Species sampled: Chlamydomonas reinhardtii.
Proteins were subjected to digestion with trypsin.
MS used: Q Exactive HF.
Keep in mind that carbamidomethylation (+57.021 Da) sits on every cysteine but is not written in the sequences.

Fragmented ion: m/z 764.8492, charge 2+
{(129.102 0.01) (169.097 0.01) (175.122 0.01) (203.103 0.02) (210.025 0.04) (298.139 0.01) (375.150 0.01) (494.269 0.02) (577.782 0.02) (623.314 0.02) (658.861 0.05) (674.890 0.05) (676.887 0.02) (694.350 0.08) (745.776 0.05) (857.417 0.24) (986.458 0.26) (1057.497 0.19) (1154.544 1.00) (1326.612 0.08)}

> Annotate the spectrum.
{"y1 +R": 175.122, "y4 +TFA": 494.269, "y5 +E": 623.314, "y6 +A": 694.350, "y7 +Y": 857.417, "y8 +E": 986.458, "y9 +A": 1057.497, "y10 +P": 1154.544, "y10++": 577.782, "y12 +GD": 1326.612, "b2 +TT": 203.103, "b4 +GD": 375.150, "int(PA)": 169.097, "int(PAE)": 298.139}

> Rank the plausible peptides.
TTGDPAEYAETFAR
Assignment confidence: 0.99

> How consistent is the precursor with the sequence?
theoretical_mz=764.8494; error=-0.2 ppm.

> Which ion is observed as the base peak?
Ion y10 is the peak at m/z 1154.544: the last 10 residues (PAEYAETFAR), charge 1+.